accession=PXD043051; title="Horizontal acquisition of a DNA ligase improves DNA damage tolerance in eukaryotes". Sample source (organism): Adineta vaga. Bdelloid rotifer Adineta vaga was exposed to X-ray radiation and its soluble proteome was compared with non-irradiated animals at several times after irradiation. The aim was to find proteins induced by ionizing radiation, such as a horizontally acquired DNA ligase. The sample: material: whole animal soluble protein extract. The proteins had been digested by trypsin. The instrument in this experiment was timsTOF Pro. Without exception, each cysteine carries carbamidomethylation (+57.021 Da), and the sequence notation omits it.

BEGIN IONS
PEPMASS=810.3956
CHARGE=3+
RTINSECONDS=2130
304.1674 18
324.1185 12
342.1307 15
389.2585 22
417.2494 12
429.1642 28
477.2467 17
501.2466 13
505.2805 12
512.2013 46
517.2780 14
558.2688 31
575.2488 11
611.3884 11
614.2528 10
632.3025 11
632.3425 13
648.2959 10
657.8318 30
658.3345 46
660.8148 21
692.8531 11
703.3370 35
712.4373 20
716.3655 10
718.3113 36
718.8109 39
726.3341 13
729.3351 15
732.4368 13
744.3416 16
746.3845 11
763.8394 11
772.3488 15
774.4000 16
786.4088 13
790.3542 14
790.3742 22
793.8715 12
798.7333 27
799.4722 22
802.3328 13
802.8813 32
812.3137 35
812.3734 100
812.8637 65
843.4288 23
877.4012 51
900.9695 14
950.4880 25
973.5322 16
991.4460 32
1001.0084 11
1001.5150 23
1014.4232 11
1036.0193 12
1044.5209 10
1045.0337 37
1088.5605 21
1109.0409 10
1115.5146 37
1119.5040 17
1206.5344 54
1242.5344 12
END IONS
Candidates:
#1 DPESTTLNKEPEDSSSTTLHIK | very high
Modifications: none; Explained intensity: 36%; Bonds covered: 13 of 21
Annotated peaks:
mz,ion
512.2013,b5-H2O+
658.3345,y12++ isotope
1115.5146,b10+
558.2688,b10++
657.8318,y12++
429.1642,b4+
950.4880,y17++
1001.5150,y18++ isotope
843.4288,y15++
799.4722,y7+
1088.5605,y10+
712.4373,y6+
973.5322,y9+
744.3416,b7+
772.3488,b14++
342.1307,b3+
726.3341,b7-H2O+
786.4088,y14++
1036.0193,y19-NH3++
324.1185,b3-H2O+
611.3884,y5+
1001.0084,y18++
763.8394,b14-NH3++
1044.5209,y19++
1109.0409,y20++